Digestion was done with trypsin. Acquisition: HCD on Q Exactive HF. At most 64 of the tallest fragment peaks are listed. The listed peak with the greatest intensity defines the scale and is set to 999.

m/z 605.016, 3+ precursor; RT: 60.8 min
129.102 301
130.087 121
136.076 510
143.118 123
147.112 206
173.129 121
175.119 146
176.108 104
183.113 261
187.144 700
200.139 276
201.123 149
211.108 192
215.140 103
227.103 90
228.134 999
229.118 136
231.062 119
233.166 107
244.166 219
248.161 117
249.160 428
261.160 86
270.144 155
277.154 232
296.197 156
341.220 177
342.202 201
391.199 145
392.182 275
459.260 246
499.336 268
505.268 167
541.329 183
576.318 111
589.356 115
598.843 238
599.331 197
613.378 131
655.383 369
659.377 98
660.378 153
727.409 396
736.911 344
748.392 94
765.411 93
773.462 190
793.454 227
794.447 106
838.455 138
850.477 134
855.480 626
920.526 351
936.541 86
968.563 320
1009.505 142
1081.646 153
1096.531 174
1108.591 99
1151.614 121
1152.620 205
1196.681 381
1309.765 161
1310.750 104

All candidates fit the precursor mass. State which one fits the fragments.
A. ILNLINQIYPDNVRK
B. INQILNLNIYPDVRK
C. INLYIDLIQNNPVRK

INLYIDLIQNNPVRK, listed as C.

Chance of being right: 99%
Peak identities: 129.102 y1-H2O; 130.087 y1-NH3; 136.076 Y immonium; 147.112 y1; 200.139 a2; 201.123 int ID-CO; 211.108 b2-NH3; 228.134 b2; 229.118 int ID; 249.160 int LY-CO; 277.154 int LY; 341.220 b3; 342.202 int IDL; 391.199 int NLY; 392.182 int YID; 499.336 y4; 505.268 int LYID; 541.329 y9++; 598.843 y10++; 613.378 y5; 655.383 y11++; 736.911 y12++; 793.454 y13++; 838.455 y7-NH3; 850.477 y14++; 855.480 y7; 968.563 y8; 1081.646 y9; 1196.681 y10; 1309.765 y11